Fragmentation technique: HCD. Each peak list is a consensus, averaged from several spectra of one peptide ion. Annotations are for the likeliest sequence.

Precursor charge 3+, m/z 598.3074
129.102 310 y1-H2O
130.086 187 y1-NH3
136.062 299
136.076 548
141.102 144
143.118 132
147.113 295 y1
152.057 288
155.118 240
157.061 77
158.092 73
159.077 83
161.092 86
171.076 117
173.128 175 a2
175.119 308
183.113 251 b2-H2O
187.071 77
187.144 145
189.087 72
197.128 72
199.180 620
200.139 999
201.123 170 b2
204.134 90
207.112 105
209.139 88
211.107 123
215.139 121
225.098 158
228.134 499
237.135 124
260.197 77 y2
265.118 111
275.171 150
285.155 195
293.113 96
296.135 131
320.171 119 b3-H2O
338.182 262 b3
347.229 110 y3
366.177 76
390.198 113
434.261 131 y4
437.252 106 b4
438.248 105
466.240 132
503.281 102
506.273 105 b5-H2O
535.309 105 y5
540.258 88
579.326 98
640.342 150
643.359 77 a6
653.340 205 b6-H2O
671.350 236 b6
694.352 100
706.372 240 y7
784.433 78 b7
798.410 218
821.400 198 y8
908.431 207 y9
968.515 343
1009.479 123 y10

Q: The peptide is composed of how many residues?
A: A total of 17 residues.

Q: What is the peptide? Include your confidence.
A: ISHVSFITSDGNTSSLK
How sure: secure

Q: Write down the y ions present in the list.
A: y1, y2, y3, y4, y5, y7, y8, y9 and y10.

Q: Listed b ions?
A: b2, b3, b4, b6 and b7.

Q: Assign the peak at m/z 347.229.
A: The ion observed at m/z 347.229 is y3. It represents the last 3 residues (SLK), charge 1+.